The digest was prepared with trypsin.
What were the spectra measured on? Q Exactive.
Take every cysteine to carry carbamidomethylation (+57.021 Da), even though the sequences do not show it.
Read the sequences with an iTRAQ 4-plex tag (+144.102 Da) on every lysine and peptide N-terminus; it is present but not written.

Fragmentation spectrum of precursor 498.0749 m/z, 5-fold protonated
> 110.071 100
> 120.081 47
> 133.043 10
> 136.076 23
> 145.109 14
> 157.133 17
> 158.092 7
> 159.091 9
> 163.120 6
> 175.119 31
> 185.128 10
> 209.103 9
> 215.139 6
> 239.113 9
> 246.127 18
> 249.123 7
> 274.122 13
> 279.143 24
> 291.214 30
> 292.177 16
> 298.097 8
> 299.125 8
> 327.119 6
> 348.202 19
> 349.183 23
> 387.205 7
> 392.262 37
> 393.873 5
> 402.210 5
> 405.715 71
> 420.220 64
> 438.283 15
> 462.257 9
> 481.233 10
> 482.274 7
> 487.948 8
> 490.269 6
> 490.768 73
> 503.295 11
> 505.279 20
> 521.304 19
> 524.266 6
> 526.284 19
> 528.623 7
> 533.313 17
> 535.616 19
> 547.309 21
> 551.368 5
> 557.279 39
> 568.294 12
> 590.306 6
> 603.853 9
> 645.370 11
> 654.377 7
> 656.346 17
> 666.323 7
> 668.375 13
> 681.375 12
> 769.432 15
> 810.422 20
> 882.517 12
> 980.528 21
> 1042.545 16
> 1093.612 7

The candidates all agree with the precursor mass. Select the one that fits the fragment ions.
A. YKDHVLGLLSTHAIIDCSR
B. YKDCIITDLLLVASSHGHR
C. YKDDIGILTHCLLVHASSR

(C)

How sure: firm
Ion assignments:
110.071 imm(H)
133.043 imm(C(cam))
136.076 imm(Y)
145.109 tag ion
158.092 y1-NH3
175.119 y1
209.103 int HA
215.139 int LT
239.113 int TH
246.127 int CL-CO
274.122 int CL
279.143 y5^2
298.097 int HC
348.202 b3^2
349.183 y3
387.205 int CLL
393.873 y10^3
402.210 y4-H2O
405.715 b4^2
420.220 y4
462.257 b5^2
482.274 b10^3
490.768 b6^2
524.266 int HCLL
535.616 b11^3
547.309 b7^2
557.279 y5
590.306 y10^2
603.853 b8^2
645.370 b9-H2O^2
654.377 b9^2
656.346 y6
769.432 y7
810.422 b4
882.517 y8
980.528 b6
1042.545 y9
1093.612 b7